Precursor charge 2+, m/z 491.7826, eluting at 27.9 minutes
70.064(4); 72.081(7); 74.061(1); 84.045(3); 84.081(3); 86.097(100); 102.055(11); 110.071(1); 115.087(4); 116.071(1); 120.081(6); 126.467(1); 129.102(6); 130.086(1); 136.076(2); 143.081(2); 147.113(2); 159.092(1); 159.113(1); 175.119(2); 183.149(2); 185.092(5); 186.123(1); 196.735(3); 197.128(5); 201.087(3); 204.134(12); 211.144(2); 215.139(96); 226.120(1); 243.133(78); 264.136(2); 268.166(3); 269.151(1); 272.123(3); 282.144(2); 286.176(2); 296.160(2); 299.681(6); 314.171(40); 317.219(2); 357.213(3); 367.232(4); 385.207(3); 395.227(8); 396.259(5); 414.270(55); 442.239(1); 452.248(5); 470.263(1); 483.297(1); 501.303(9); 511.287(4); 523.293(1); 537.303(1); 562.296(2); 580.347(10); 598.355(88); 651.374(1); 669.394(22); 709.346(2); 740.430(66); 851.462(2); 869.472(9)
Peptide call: LEAAPSPLGK
Reliability: high
Formula: C44H75N11O14; Theoretical neutral mass: 981.5495 Da; Error: +1.2 ppm; Explained intensity: 93%; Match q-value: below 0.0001; Protein match: Peroxisomal ATPase PEX1 (SMACR_08047, A0A8S8ZSN9); Protein positions: 384-393; Neutral mass: 981.551 Da
Annotation: P immonium 70.06 | E-H2O immonium 84.05 | K-NH3 immonium 84.08 | L/I immonium 86.10 | E immonium 102.06 | int AA-CO 115.09 | y1-H2O 129.10 | y1-NH3 130.09 | int AA 143.08 | y1 147.11 | int PL-CO 183.15 | int PS 185.09 | y2-H2O 186.12 | int EA 201.09 | y2 204.13 | int PL 211.14 | a2 215.14 | b2 243.13 | int PSP-H2O 264.14 | int PLG 268.17 | int EAA 272.12 | int PSP 282.14 | a3 286.18 | b3-H2O 296.16 | y6^2 299.68 | b3 314.17 | y3 317.22 | a4 357.21 | b4 385.21 | int PSPL 395.23 | y4-H2O 396.26 | y4 414.27 | int PSPLG 452.25 | y5-H2O 483.30 | y5 501.30 | y6-H2O 580.35 | y6 598.36 | y7 669.39 | y8 740.43 | y9-H2O 851.46 | y9 869.47

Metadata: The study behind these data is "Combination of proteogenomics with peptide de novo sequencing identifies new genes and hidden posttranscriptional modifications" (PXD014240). This one is from Sordaria macrospora. Conditions of this sample: strain: R19027 (wild type); genotype: wild type; genome: PRJNA391581; material: mycelium; time: 7 days; medium: BMM liquid medium; method: trypsin digestion, pH 8. Cleavage enzyme: trypsin.